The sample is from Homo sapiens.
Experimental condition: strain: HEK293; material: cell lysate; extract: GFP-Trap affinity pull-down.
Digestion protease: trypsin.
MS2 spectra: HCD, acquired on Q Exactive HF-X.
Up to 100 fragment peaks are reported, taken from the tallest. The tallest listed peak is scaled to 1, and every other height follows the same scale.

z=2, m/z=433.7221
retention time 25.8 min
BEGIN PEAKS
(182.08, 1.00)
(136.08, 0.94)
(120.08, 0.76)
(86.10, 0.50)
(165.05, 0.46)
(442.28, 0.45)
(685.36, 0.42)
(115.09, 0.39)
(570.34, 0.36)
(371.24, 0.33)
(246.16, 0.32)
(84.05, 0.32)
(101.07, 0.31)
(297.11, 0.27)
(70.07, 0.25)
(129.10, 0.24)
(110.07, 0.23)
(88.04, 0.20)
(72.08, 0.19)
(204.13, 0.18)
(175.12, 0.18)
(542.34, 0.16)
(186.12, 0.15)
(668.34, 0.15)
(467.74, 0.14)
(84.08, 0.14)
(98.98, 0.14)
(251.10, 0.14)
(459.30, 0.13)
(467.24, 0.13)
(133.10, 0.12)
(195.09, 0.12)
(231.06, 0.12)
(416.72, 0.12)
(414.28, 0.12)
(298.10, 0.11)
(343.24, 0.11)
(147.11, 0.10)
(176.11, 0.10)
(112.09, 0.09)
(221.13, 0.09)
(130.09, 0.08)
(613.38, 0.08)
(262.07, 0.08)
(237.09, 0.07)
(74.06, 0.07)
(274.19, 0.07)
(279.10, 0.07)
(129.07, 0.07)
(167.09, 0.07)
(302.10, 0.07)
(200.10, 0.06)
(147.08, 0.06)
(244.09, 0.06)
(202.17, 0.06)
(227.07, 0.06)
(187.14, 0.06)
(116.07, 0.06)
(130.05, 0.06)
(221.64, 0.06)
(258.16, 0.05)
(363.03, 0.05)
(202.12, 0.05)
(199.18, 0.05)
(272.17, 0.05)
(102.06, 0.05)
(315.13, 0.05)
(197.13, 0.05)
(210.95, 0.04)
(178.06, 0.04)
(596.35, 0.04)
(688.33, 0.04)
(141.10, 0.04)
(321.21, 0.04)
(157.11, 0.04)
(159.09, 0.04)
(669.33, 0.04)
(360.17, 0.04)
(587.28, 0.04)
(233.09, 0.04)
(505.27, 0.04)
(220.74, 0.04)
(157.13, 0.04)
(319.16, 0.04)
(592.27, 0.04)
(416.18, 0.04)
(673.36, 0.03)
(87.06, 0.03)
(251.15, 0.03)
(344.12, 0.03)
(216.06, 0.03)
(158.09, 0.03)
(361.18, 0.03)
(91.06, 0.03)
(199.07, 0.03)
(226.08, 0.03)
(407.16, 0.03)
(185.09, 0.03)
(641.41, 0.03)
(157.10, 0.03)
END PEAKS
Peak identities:
y(1) +Y: 182.08
y(2) +D: 297.11
b(2) +RT: 258.16
b(3) +I: 371.24
b(4) +A: 442.28
b(4)²⁺: 221.64
b(5) +Q: 570.34
b(6) +D: 685.36
y(2)-H2O: 279.10
y(3)-H2O: 407.16
y(5)-NH3: 592.27
b(6)-NH3: 668.34
a(3): 343.24
a(4): 414.28
a(5): 542.34
AQD internal: 315.13
Imm-T: 74.06
Imm-Q-NH3: 84.05
Imm-L/I: 86.10
Imm-D: 88.04
Imm-Q: 101.07
Imm-R-NH3: 112.09
Imm-Y: 136.08
Potential peptides:
  RTIAQDY - 0.95
PTMs: none
Formula: C37H59N11O13
Error: +0.3 ppm
Matched intensity: 45%
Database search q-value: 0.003
Taxon: Homo sapiens
Measured neutral mass: 865.430 Da
Residues whose order the peaks leave open: R1-T2